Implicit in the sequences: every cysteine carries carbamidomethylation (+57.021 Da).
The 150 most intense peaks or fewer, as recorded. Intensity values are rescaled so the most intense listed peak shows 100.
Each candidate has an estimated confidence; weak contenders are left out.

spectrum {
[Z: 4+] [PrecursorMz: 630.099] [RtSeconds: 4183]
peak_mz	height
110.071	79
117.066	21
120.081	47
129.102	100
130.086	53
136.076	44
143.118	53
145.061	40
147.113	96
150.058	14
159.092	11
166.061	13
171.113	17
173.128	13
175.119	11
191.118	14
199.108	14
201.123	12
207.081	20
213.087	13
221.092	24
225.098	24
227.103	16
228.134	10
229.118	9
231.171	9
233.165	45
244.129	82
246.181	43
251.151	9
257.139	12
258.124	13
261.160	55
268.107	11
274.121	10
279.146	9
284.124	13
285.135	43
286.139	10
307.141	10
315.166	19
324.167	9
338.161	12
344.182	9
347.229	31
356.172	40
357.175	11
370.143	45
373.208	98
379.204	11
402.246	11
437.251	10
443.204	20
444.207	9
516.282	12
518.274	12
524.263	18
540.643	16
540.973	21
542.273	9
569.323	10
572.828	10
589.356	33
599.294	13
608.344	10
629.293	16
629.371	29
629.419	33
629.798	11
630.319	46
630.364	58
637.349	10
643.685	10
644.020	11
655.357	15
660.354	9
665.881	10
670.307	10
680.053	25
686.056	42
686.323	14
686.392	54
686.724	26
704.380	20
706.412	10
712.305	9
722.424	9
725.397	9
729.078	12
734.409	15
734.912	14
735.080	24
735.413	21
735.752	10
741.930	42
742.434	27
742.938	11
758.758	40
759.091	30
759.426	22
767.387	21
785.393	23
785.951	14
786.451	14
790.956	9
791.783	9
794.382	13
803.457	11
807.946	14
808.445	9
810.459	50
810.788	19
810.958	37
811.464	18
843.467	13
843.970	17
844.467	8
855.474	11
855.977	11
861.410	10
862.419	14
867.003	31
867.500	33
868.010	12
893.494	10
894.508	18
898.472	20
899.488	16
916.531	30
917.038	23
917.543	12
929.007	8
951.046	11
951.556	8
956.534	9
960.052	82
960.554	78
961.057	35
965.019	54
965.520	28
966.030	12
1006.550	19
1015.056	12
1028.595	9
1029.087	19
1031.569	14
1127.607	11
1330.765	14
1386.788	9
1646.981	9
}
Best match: SGVAFHSVIHAIRPELVDLETVK
Chance of being right: 0.99
Formula: C114H185N31O33 | Matched intensity: 63% | Backbone bonds with an ion: 18 of 22 | Source protein: Nesprin-1 (SYNE1, Q8NF91) | Position in protein: 209-231 | Species: Homo sapiens | Measured neutral mass: 2516.367 Da
What each peak is: immonium H at 110.07, a2 at 117.07, immonium F at 120.08, y1-H2O at 129.10, y1-NH3 at 130.09, VA-CO internal at 143.12, b2 at 145.06, y1 at 147.11, VA internal at 171.11, TV-CO internal at 173.13, PE-CO internal at 199.11, TV internal at 201.12, HS internal at 225.10, PE internal at 227.10, GVA internal at 228.13, DL internal at 229.12, b3 at 244.13, y2 at 246.18, IH internal at 251.15, FH-CO internal at 257.14, FH internal at 285.14, FH internal M+1 at 286.14, b4 at 315.17, HSV internal at 324.17, y6-NH3^2+ at 344.18, y3 at 347.23, AFH internal at 356.17, AFH internal M+1 at 357.18, HSVI internal at 437.25, AFHS internal at 443.20, AFHS internal M+1 at 444.21, b10^2+ at 518.27, y14^3+ at 540.64, y14^3+ M+1 at 540.97, y20^4+ at 569.32, y5 at 589.36, b6 at 599.29, y22^4+ at 608.34, b18^3+ at 643.69, b18^3+ M+1 at 644.02, y18^3+ at 686.06, b7 at 686.32, y18^3+ M+1 at 686.39, y18^3+ M+2 at 686.72, y6 at 704.38, y12^2+ at 706.41, y19^3+ at 735.08, y19^3+ M+1 at 735.41, y19^3+ M+2 at 735.75, y13^2+ at 741.93, y13^2+ M+1 at 742.43, y13^2+ M+2 at 742.94, y20^3+ at 758.76, y20^3+ M+1 at 759.09, y20^3+ M+2 at 759.43, b8-H2O at 767.39, b8 at 785.39, y21^3+ at 791.78, y7 at 803.46, y14^2+ at 810.46, y14^2+ M+1 at 810.96, y14^2+ M+2 at 811.46, y15^2+ at 867.00, y15^2+ M+1 at 867.50, y15^2+ M+2 at 868.01, b9 at 898.47, y8 at 916.53, y8 M+1 at 917.54, y17-H2O^2+ at 951.05, y17-H2O^2+ M+1 at 951.56, y17^2+ at 960.05, y17^2+ M+1 at 960.55, y17^2+ M+2 at 961.06, b18^2+ at 965.02, b18^2+ M+1 at 965.52, b18^2+ M+2 at 966.03, b21-H2O^2+ at 1127.61

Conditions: The sample comes from Homo sapiens. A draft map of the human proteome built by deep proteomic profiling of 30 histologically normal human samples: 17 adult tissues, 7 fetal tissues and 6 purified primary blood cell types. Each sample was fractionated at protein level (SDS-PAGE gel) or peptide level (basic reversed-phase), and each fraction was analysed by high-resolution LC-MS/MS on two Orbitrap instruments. Sample details: clinical group: histologically normal; time: adult; material: frontal cortex; extract: basic reversed-phase peptide fractionation; method: basic reversed-phase fractionation, LTQ Orbitrap Elite; fraction: 01. Protein cleavage by trypsin. Note that fragmentation was by HCD.